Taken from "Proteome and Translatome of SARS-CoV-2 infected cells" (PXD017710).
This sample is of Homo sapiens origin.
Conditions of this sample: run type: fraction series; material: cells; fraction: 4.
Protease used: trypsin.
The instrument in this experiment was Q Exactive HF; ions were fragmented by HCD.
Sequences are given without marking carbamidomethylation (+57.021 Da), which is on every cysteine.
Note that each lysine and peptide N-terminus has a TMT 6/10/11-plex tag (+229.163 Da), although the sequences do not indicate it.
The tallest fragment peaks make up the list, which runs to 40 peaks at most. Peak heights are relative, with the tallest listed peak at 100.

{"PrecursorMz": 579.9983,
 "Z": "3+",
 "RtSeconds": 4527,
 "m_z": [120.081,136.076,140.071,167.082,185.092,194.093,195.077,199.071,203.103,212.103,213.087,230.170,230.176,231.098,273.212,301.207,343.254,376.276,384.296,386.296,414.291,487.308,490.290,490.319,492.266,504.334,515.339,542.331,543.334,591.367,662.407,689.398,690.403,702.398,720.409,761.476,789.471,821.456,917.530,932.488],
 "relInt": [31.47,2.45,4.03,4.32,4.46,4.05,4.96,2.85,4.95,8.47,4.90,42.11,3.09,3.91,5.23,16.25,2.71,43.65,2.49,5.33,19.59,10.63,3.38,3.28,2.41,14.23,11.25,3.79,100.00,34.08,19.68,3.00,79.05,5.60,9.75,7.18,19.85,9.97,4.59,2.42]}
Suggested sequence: ALEFVQTESQK
Estimated confidence: 0.99
Chemical formula: C72[13C]8H130N16[15N]2O24
Calculated monoisotopic mass: 1736.9714 Da
Matched intensity: 89%
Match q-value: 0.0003
From protein: Golgin subfamily B member 1 (GOLGB1, Q14789)
Location: 2044-2054
Species: Homo sapiens
Precursor neutral mass: 1736.973 Da
Residues whose order the peaks leave open: none
Matched peaks: 543.33 [b(3)] | 690.40 [b(4)] | 376.28 [y(1)] | 230.17 [cleaved tag] | 591.37 [y(3)] | 120.08 [immonium F] | 789.47 [b(5)] | 662.41 [a(4)] | 414.29 [b(2)] | 301.21 [b(1)] | 504.33 [y(2)] | 515.34 [a(3)] | 487.31 [y(2)-NH3] | 821.46 [y(5)] | 720.41 [y(4)] | 761.48 [a(5)] | 702.40 [y(4)-H2O] | 386.30 [a(2)] | 273.21 [a(1)] | 203.10 [int(TE-CO)] | 213.09 [int(TE-H2O)] | 917.53 [b(6)] | 231.10 [int(TE)] | 932.49 [y(6)-NH3]